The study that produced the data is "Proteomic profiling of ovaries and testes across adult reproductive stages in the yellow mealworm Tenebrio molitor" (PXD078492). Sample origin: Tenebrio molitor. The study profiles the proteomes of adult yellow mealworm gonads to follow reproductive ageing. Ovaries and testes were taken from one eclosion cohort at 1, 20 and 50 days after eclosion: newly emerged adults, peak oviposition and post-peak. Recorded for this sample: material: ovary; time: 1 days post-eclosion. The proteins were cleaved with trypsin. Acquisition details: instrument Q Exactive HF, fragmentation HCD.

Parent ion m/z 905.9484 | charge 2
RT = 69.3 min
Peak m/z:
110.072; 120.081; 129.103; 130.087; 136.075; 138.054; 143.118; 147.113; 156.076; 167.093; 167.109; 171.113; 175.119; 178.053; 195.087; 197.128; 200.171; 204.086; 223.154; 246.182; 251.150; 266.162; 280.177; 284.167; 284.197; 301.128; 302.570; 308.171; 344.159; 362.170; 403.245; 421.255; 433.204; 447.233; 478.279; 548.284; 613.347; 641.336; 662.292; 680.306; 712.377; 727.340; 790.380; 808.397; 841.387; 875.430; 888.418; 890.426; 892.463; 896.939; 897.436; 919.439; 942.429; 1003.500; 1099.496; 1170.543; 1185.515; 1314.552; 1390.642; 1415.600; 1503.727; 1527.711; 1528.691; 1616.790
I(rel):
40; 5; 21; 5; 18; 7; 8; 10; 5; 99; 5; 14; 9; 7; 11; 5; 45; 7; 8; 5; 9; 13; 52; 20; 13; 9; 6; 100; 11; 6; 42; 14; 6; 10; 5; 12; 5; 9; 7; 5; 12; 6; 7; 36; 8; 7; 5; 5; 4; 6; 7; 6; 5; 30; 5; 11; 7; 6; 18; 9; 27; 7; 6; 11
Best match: H(cam)LLGYAYQPYTYHK
Estimated confidence: 65%
Competing matches: (cam)-HLLGYAYQPYTYHK, 25%
These differ only in where the modification sits.
Assigned peaks, assuming the first: imm(H) (110.072), y1-H2O (129.103), y1-NH3 (130.087), imm(Y) (136.075), internal-LG-CO (143.118), y1 (147.113), a1 (167.093), internal-LG (171.113), y2-H2O (266.162), a2 (280.177), y2 (284.167), internal-LLG (284.197), internal-YH (301.128), b2 (308.171), internal-PYT-H2O (344.159), internal-PYT (362.170), b3-H2O (403.245), b3 (421.255), y3 (447.233), b4 (478.279), y4 (548.284), a5 (613.347), b5 (641.336), internal-PYTYH (662.292), b6 (712.377), y6-H2O (790.380), y6 (808.397), b7 (875.430), prec-H2O++ (896.939), prec-NH3++ (897.436), y7-NH3 (919.439), b8 (1003.500), y9 (1170.543), y11 (1390.642), y12 (1503.727), b12 (1527.711), y13 (1616.790)